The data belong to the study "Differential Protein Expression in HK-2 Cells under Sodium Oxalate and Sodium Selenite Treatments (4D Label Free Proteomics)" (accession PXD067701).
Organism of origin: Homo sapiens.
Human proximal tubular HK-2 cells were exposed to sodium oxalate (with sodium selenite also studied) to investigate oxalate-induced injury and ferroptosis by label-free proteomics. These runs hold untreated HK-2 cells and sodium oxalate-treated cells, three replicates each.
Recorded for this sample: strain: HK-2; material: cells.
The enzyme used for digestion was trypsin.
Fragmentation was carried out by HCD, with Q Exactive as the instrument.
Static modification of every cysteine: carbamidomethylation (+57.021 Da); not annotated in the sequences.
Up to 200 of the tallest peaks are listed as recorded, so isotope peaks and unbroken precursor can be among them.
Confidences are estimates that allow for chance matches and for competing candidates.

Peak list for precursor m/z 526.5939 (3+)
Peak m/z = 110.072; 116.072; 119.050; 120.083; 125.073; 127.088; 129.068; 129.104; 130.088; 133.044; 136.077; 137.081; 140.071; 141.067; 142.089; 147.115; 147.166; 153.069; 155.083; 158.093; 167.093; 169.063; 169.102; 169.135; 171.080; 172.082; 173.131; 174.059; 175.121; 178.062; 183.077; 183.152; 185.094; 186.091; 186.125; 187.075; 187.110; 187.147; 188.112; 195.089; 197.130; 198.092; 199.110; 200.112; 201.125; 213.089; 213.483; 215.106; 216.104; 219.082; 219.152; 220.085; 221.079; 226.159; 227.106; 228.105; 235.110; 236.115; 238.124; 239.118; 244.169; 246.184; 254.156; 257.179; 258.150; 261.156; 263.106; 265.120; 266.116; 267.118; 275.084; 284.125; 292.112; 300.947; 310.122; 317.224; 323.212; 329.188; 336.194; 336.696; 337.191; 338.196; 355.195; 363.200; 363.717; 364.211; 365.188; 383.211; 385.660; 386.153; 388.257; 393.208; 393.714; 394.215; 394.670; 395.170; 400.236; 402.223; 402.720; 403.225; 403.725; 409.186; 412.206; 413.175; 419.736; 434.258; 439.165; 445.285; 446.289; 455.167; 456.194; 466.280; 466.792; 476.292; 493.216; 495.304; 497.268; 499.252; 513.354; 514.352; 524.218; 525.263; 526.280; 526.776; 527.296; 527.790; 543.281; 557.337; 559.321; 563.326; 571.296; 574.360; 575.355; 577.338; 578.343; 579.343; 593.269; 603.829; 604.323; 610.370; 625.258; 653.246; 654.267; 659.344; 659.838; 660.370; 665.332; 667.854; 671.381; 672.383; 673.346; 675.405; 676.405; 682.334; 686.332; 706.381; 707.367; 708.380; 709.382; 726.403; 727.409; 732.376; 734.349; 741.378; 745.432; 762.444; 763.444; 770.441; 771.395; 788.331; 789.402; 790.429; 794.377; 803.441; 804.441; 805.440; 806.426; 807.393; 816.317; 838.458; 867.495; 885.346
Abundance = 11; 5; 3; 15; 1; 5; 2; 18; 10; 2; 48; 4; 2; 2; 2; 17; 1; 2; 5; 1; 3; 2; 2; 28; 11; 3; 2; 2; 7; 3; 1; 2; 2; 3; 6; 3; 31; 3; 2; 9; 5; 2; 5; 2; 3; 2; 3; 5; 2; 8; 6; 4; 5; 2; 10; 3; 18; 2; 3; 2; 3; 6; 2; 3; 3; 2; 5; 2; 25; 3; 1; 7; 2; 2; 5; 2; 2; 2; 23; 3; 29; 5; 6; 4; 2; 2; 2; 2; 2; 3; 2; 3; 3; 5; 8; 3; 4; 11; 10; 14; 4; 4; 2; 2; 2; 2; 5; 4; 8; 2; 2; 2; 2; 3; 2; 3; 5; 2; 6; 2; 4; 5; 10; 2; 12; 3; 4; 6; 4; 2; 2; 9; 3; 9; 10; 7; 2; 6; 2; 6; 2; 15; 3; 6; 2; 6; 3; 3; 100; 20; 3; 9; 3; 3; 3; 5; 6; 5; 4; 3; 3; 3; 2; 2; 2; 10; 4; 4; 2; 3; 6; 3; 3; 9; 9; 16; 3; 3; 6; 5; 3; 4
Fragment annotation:
y1 +K 147.115
y2 +V 246.184
y4 +SL 446.289
y5 +Q 574.360
y6 +T 675.405
y7 +S 762.444
y12^2+ 682.334
b2 +DV 215.106
b4 +GH 409.186
b5 +D 524.218
b6 +E 653.246
b7 +Y 816.317
y1-H2O 129.104
y1-NH3 130.088
y5-NH3 557.337
b8-H2O 885.346
a2 187.110
a7 788.331
imm. H 110.072
imm. Y 136.077
imm. Y 13C 137.081
a2 13C 188.112
y6 13C 676.405
y7 13C 763.444
Call: DVGHDEYSTQSLVK
Match probability: 0.99
Modified residues: none
Elemental formula: C67H104N18O26
Explained intensity: 22%
Bonds covered: 10 of 13
From protein: Spectrin beta chain, non-erythrocytic 1 (SPTBN1, Q01082)
Organism: Homo sapiens
Neutral mass: 1576.760 Da
Order taken from the database: D1-V2, G3-H4, S11-L12